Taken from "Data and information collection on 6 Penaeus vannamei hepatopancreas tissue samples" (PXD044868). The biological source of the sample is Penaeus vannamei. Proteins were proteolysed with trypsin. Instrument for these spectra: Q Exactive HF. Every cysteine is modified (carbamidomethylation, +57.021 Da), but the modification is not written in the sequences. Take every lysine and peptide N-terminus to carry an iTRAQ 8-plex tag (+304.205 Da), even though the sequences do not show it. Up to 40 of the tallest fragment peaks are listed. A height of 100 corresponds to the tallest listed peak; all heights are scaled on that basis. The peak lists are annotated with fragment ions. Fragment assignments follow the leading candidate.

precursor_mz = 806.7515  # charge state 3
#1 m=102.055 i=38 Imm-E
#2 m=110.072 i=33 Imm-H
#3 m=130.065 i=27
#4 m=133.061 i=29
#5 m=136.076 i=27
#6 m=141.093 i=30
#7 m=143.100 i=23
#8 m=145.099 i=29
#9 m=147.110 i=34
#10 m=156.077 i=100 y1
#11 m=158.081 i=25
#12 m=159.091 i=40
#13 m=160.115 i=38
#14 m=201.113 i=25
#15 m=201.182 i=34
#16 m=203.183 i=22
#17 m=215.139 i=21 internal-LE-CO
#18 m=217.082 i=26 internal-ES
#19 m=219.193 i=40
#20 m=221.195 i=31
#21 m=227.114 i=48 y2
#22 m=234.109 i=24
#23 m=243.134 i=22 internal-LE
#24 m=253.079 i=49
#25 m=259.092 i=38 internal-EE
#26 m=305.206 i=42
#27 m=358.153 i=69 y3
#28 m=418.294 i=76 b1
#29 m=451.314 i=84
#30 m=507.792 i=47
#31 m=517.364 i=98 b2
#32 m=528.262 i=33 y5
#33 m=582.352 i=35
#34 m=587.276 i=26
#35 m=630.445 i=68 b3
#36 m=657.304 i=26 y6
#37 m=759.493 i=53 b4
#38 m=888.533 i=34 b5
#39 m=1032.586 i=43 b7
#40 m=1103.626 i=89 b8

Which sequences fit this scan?
LVLEESGALSSEEIEAVMAH [99%]

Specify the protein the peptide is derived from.
Vesicle-fusing ATPase (C7M84_017297, A0A3R7P9S4), residues 600 to 619.